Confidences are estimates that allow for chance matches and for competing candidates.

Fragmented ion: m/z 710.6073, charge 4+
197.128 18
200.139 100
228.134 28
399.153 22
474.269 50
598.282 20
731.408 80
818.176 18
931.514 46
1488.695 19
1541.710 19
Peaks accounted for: y4 at 474.269, y7 +GSL at 731.408, y9 +SI at 931.514, b2 +NI at 228.134, a2 at 200.139, int PDAD at 399.153
Sequence: NIPDADPESGLGSNVGSQGLSIGSLPTTR (toss-up)
Observed mass: 2838.400 Da

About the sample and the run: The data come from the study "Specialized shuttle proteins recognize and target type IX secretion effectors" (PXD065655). Sample species: Flavobacterium johnsoniae. The sample: strain: CJ1827 (streptomycin-resistant derivative of ATCC 17061); material: cell lysate; medium: Casitone Yeast Extract (CYE); extract: anti-GFP co-immunoprecipitation after DSSO cross-linking. Digest: trypsin. Mass spectrometer used: Q Exactive Plus. The software merged each recognised isotope cluster into one peak at charge 1.